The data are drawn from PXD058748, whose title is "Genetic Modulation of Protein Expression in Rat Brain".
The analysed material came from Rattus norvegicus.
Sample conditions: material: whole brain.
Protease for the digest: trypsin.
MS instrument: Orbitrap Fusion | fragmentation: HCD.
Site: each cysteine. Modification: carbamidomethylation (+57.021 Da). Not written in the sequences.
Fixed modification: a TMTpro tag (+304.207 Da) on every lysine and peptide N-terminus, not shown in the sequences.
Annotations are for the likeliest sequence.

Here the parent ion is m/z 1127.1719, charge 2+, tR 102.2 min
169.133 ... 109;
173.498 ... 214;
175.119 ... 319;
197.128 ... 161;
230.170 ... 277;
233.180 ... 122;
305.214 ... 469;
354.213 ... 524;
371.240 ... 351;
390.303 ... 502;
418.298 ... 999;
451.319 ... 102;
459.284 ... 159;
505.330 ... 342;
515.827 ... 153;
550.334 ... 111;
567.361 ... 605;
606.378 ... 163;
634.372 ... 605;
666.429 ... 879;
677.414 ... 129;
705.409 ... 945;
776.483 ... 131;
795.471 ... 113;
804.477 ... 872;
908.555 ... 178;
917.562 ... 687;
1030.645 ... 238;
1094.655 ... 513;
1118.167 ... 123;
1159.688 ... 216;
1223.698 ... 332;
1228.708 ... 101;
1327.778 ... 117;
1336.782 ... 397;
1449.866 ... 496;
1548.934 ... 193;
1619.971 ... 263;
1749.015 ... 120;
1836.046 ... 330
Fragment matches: y1 at 175.119, y3 at 371.240, y5 at 567.361, y6 at 666.429, y7 at 795.471, y8 at 908.555, y10 at 1094.655, y11 at 1223.698, y12 at 1336.782, y13 at 1449.866, y14 at 1548.934, y15 at 1619.971, y16 at 1749.015, y17 at 1836.046, b1 at 418.298, b2 at 505.330, b3 at 634.372, b4 at 705.409, b5 at 804.477, b6 at 917.562, b7 at 1030.645, b8 at 1159.688, y3-NH3 at 354.213, y5-NH3 at 550.334, b9-H2O at 1228.708, b10-H2O at 1327.778, a1 at 390.303, a3 at 606.378, a4 at 677.414, a5 at 776.483, precursor-H2O++ at 1118.167, internal-VP-CO at 169.133, internal-VP at 197.128, intact tag at 305.214
Likeliest peptide: LSEAVLLESVLEVPVPVR
Confidence: secure
Formula: C97[13C]7H178N22[15N]2O30; Calculated monoisotopic mass: 2252.3316 Da; Intensity explained: 92%; Bonds covered: 14 of 17; Protein's organism: Rattus norvegicus; Neutral mass: 2252.329 Da; Stretches of unproven order: S9-V10, P14-V15, P16-V17